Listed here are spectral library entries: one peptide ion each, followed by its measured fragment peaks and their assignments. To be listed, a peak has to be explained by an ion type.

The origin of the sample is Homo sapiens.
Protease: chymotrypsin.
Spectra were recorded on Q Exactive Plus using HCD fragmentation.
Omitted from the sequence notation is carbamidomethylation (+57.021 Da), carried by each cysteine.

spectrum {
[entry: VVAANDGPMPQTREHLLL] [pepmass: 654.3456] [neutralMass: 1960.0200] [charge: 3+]
# mz	Abundance %	label
102.055	6	imm E
104.053	11	imm M
110.071	12	imm H
132.102	10	y1
171.149	100	a2
199.144	55	b2
227.176	5	y2-H2O
245.185	7	y2
257.124	5	int AAN
270.180	22	b3
372.152	7	int AAND
553.817	15	y9++
667.870	5	y11++
696.375	27	y12++
696.881	31	y12++ M+1
753.886	7	y13++
810.907	10	y14++
846.430	11	y15++
881.508	6	y7
881.947	23	y16++
1106.630	42	y9
}
Match probability: 99%

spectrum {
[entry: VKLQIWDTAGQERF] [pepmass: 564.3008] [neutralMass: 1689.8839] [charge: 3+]
# mz	Abundance %	label
101.071	7	imm Q
120.081	44	imm F
129.066	4	int AG
145.097	6	int TA-CO
159.091	40	imm W
166.086	20	y1
173.092	5	int TA
186.087	4	int GQ
199.071	4	int DT-H2O
214.155	3	int LQ-CO
217.082	6	int DT
228.170	10	b2
242.149	22	int LQ
300.169	4	int IW
310.144	4	y5-NH3++
322.187	7	y2
341.253	4	b3
355.233	8	int LQI
370.246	3	int KLQ
384.742	3	b6++
415.196	3	int IWD
451.228	18	y3
452.288	4	b4-NH3
469.314	6	b4
483.330	5	int KLQI
492.778	4	b8++
554.399	3	a5
562.261	5	y4-NH3
579.287	16	y4
582.398	13	b5
619.279	7	y5-NH3
636.308	100	y5
707.346	42	y6
768.478	5	b6
808.393	25	y7
883.502	9	b7
905.406	6	y8-H2O
923.417	21	y8
966.537	7	b8-H2O
984.547	6	b8
}
Match probability: 99%

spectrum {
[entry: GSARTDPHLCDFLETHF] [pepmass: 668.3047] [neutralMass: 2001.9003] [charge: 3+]
# mz	Abundance %	label
102.055	3	imm E
110.071	40	imm H
120.081	9	imm F
166.086	6	y1
207.125	3	int PH-CO
211.119	2	int TH-CO
215.139	2	int LE-CO
216.098	2	b3
223.155	1	int HL-CO
235.119	27	int PH
239.114	4	int TH
243.134	2	int LE
251.150	3	int HL
285.134	2	y2-H2O
303.145	13	y2
348.203	3	int PHL
372.199	2	b4
404.192	8	y3
411.695	5	b8++
423.134	2	int CDF
468.237	2	b9++
548.254	2	b10++
570.262	2	b6-H2O
571.250	1	b6-NH3
588.273	100	b6
605.765	6	b11++
646.319	2	y5
659.796	8	y10++
685.326	3	b7
699.320	2	y11-H2O++
708.322	21	y11++
735.839	3	b13++
793.386	4	y6
800.356	4	b14++
822.382	3	b8
841.874	2	b15-H2O++
850.885	2	b15++
851.390	2	b15++ M+1
908.413	2	y7
1068.441	7	y8
1095.489	3	b10
1181.528	9	y9
}
Match probability: 99%